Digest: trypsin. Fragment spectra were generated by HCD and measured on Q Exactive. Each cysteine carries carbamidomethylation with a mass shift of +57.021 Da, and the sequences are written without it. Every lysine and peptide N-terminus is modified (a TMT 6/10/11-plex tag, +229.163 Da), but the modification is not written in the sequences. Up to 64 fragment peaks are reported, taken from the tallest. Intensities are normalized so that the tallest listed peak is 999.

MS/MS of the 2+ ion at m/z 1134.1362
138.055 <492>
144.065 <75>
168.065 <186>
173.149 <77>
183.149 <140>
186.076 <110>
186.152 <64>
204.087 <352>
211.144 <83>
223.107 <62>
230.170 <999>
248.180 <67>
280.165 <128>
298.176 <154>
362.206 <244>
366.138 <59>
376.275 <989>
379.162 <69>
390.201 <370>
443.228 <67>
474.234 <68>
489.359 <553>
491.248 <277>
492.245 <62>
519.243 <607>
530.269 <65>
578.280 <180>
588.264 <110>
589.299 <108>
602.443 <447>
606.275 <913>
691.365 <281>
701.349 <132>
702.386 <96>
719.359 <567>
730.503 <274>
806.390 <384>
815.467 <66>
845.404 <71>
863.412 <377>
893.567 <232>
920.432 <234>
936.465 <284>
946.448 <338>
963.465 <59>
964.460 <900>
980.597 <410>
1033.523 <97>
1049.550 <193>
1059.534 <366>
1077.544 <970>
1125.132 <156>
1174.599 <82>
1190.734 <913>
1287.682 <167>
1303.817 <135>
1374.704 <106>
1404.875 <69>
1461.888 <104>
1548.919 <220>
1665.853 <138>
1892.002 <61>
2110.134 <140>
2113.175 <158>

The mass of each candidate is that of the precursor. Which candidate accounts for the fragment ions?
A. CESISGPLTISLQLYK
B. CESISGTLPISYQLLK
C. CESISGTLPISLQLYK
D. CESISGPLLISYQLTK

The answer is B.

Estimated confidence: confident
Annotated peaks:
376.275: y1
489.359: y2
602.443: y3
730.503: y4
893.567: y5
980.597: y6
1190.734: y8
1303.817: y9
1404.875: y10
1461.888: y11
1548.919: y12
390.201: b1
519.243: b2
606.275: b3
719.359: b4
806.390: b5
863.412: b6
964.460: b7
1077.544: b8
1174.599: b9
1287.682: b10
1374.704: b11
1892.002: b15
588.264: b3-H2O
701.349: b4-H2O
845.404: b6-H2O
946.448: b7-H2O
1059.534: b8-H2O
362.206: a1
491.248: a2
578.280: a3
691.365: a4
936.465: a7
1049.550: a8
1125.132: precursor-H2O++
183.149: internal LP-CO
211.144: internal LP
280.165: internal PIS-H2O
298.176: internal PIS
379.162: internal SYQ
492.245: internal ISYQ
589.299: internal PISYQ
702.386: internal PISYQL
230.170: tag ion